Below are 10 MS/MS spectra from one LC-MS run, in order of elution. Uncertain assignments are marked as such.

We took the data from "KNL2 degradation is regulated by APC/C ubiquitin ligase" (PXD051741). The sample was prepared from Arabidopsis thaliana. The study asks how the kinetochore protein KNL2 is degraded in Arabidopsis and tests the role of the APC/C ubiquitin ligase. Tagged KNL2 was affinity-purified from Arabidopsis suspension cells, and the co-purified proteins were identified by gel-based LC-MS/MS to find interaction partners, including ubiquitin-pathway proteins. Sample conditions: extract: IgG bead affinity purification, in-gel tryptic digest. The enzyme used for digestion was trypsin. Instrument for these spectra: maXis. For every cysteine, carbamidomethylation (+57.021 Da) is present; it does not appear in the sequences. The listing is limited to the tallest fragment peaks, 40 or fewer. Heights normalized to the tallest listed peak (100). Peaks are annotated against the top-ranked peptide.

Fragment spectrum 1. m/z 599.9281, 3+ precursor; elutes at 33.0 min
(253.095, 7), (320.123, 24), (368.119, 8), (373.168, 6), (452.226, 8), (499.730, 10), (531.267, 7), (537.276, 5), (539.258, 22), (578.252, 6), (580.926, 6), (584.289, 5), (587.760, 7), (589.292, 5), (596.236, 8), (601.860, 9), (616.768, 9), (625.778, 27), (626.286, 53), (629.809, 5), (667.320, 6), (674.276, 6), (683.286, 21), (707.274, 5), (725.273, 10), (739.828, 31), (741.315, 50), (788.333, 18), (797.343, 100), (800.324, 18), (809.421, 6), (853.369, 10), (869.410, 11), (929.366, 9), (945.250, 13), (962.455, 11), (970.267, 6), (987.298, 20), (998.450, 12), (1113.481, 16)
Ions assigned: [(253.095, "int(DH)"), (320.123, "b3"), (368.119, "int(DHD)"), (373.168, "int(DEK)"), (452.226, "y3"), (499.730, "y8^2"), (539.258, "y4"), (616.768, "y10-H2O^2"), (625.778, "y10^2"), (626.286, "y5"), (674.276, "y11-H2O^2"), (683.286, "y11^2"), (739.828, "y12^2"), (741.315, "y6"), (788.333, "y13-H2O^2"), (797.343, "y13^2"), (800.324, "b7"), (869.410, "y7"), (929.366, "b8"), (998.450, "y8"), (1113.481, "y9")]
Top hit: GFDLDHDEKDSSYNR 99%

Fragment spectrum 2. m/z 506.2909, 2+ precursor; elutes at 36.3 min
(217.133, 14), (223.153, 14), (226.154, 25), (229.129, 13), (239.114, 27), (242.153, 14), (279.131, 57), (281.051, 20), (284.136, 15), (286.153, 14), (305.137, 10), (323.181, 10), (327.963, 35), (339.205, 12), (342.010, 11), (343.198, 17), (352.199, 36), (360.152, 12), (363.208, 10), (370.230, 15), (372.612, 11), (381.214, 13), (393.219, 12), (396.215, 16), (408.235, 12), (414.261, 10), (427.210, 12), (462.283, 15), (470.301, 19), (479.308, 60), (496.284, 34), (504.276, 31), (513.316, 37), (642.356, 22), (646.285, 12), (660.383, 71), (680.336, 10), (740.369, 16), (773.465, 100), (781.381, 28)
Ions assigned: [(239.114, "b2"), (286.153, "y2-NH3"), (339.205, "int(PIQ)"), (352.199, "b3"), (496.284, "y4-NH3"), (513.316, "y4"), (660.383, "y5"), (773.465, "y6")]
Top hit: THLFPIQR 50%

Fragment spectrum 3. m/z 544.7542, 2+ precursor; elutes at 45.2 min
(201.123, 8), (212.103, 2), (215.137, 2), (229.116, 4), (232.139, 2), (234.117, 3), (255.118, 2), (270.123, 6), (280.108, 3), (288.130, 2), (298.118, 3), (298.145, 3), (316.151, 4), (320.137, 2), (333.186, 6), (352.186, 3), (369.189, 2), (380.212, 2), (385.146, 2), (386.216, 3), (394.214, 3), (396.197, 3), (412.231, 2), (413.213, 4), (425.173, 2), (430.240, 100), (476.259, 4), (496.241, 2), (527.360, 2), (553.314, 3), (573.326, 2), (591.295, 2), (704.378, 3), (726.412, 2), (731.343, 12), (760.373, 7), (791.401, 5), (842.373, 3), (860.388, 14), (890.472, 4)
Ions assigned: [(201.123, "a2"), (229.116, "b2"), (232.139, "y2"), (333.186, "y3"), (412.231, "y4-H2O"), (413.213, "y4-NH3"), (430.240, "y4"), (731.343, "y6"), (842.373, "y7-H2O"), (860.388, "y7")]
Top hit: DIEWDPTGR 99%

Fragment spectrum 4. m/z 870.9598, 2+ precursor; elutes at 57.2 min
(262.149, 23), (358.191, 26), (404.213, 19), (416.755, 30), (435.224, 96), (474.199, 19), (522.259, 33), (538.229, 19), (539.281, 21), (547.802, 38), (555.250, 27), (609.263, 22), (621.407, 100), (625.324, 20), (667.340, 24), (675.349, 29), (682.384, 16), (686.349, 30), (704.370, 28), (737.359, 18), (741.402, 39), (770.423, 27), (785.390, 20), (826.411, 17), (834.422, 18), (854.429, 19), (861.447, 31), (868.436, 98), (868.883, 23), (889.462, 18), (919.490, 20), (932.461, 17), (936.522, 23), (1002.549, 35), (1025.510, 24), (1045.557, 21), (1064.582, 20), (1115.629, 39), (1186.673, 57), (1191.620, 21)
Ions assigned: [(404.213, "y4"), (538.229, "b6-NH3"), (555.250, "b6"), (609.263, "b7-NH3"), (770.423, "y16^2"), (889.462, "y9"), (1002.549, "y10"), (1115.629, "y11"), (1186.673, "y12")]
Top hit: NSGPQAALLDVASIAADK 90%

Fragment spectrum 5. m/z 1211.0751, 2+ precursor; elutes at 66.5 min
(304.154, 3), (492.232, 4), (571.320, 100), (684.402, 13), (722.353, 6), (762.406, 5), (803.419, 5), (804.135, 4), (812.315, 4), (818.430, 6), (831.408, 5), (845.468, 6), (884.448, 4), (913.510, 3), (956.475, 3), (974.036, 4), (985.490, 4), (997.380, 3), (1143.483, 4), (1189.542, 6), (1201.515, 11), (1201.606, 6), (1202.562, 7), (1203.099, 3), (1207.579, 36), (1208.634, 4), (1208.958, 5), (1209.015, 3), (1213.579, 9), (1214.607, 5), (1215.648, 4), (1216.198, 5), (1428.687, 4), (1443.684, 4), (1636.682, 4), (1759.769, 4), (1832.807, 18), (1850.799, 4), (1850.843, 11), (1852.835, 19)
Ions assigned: [(571.320, "y5"), (684.402, "y6"), (803.419, "a8"), (831.408, "b8"), (1201.606, "y11"), (1202.562, "precursor-NH3^2"), (1832.807, "b17-H2O"), (1850.843, "b17")]
Top hit: AVMDLLGMQTCEGTETIPLN[Deamidated]AR 20% / AVMDLLGMQTCEGTETIPLNAR[Deamidated] 20%
The fragments leave the site open.

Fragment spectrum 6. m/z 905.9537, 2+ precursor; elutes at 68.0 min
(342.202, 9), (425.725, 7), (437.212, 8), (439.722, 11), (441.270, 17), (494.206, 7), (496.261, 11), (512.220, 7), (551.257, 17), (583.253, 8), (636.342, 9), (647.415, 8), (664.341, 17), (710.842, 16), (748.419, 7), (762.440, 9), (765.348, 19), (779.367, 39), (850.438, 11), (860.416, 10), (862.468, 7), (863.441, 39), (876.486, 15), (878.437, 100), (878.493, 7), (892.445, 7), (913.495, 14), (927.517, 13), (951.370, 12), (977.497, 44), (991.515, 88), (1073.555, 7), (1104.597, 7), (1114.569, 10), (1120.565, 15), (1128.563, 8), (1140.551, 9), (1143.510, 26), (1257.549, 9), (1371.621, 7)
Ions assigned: [(342.202, "b3"), (441.270, "b4"), (748.419, "b7-NH3"), (862.468, "b8-H2O"), (863.441, "b8-NH3"), (977.497, "b9-H2O"), (1143.510, "y9"), (1257.549, "y10")]
Top hit: VIEVINPDDDFVWIH 80%

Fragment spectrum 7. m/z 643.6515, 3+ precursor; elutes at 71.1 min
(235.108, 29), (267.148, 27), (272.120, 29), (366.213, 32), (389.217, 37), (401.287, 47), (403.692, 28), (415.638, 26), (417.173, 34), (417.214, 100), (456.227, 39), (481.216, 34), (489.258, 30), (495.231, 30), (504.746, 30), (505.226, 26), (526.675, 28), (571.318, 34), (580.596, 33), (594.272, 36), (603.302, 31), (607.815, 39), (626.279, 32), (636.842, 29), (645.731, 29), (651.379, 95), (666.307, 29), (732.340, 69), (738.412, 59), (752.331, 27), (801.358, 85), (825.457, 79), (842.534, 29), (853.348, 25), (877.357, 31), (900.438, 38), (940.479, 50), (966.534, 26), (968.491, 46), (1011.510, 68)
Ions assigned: [(389.217, "a3"), (401.287, "y3"), (417.214, "b3"), (603.302, "b4"), (651.379, "y5"), (732.340, "b5"), (738.412, "y6"), (801.358, "b6-H2O"), (825.457, "y7"), (900.438, "b7-H2O"), (940.479, "y8"), (1011.510, "y9")]
Top hit: [Delta:H(2)C(2)]-QYVWESVADSSSYLIR 90%

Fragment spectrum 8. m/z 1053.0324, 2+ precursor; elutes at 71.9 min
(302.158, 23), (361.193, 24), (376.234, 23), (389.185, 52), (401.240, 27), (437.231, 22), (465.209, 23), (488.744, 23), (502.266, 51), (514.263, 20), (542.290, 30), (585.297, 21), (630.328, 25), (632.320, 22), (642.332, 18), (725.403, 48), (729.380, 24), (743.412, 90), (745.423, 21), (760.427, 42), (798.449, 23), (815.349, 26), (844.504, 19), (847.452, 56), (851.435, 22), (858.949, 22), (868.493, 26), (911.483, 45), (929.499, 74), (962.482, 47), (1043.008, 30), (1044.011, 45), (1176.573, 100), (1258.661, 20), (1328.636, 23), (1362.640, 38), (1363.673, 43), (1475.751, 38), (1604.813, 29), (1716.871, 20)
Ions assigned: [(361.193, "a4"), (389.185, "b4"), (502.266, "b5"), (514.263, "int(LWDV)"), (630.328, "b6"), (725.403, "b7-H2O"), (729.380, "y13-H2O^2"), (743.412, "b7"), (760.427, "y7"), (847.452, "y8"), (858.949, "y15^2"), (911.483, "b8-H2O"), (929.499, "b8"), (962.482, "y9"), (1044.011, "precursor-H2O^2"), (1176.573, "y11"), (1328.636, "b12-NH3"), (1362.640, "y12"), (1475.751, "y13"), (1716.871, "y15")]
Top hit: SLGMIQLWDVDSGLSQLDK 90%

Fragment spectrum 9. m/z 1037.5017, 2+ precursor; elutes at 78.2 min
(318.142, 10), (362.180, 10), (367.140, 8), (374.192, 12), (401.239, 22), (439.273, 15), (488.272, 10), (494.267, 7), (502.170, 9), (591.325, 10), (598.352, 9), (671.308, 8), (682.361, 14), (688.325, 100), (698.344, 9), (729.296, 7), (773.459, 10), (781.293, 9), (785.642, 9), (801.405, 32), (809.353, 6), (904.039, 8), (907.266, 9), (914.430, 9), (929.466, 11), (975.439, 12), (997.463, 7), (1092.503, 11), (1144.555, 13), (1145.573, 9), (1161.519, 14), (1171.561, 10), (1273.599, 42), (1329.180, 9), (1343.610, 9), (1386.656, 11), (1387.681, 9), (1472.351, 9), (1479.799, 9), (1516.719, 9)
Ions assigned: [(318.142, "b2"), (671.308, "b5-NH3"), (688.325, "b5"), (801.405, "b6"), (1144.555, "y10"), (1273.599, "b10"), (1386.656, "b11")]
Top hit: [Acetyl]-QFIQELEDDILPSEAER 40%

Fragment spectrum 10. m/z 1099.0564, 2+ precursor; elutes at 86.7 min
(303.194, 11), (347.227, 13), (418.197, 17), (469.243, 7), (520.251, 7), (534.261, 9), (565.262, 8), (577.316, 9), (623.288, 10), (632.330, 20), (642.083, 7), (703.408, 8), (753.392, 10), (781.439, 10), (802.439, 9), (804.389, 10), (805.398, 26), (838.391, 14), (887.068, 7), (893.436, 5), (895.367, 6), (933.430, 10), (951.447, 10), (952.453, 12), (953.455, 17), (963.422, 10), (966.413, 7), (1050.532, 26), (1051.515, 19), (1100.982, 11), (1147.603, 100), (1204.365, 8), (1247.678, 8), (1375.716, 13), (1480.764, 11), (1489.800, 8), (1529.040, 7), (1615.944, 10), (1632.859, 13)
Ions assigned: [(347.227, "y3"), (418.197, "b3"), (565.262, "b4"), (577.316, "y5"), (804.389, "b7-H2O"), (838.391, "y7"), (933.430, "b8-H2O"), (951.447, "b8"), (952.453, "b8 M+1"), (1050.532, "b9"), (1147.603, "y10"), (1375.716, "y12"), (1632.859, "y15")]
Top hit: [Acetyl]-DFLFGSLEVPLVNM[Oxidation]ETSLK 35%